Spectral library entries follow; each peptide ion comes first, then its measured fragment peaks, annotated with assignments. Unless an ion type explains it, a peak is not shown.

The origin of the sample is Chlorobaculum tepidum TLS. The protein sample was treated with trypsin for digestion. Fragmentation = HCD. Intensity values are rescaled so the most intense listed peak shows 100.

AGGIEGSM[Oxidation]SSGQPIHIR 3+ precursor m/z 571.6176
186.088 36 b3
228.135 14 int GGI
271.176 57 y2-17
288.203 20 y2
299.171 15 b4
425.262 39 y3
635.399 100 y5
643.318 13 y12^2
820.480 29 y7
907.510 23 y8
994.544 37 y9
Est. probability: 99%

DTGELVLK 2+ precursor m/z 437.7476
189.087 100 a2
199.072 17 b2-18
217.082 21 b2
242.187 11 y2-18
256.093 9 b3-18
260.197 66 y2
300.156 61 int GEL
342.204 5 int ELV
359.266 16 y3
371.230 13 y7-18^2
385.136 6 b4-18
399.225 26 int GELV
403.147 4 b4
472.350 22 y4
498.221 5 b5-18
601.394 9 y5
640.403 5 y6-18
658.415 84 y6
759.460 6 y7
Est. probability: 99%

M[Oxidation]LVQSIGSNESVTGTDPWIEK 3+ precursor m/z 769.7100
187.109 5 int SV
200.139 21 int VQ-28
228.134 9 int VQ
233.131 25 a2
244.093 8 int NE
256.144 10 int PW-28
258.145 9 y2-18
261.127 23 b2
276.156 6 y2
284.139 17 int PW
296.195 10 b3-64
360.195 38 b3
389.240 18 y3
397.223 13 int PWI
488.253 11 b4
514.758 11 y9-18^2
526.266 10 int PWIE
557.276 8 b5-18
672.371 100 y5
787.397 9 y6
870.437 6 y7-18
888.448 7 y7
945.466 31 y8
1028.498 11 y9-18
1046.515 45 y9
1144.534 16 b11-18
Est. probability: 99%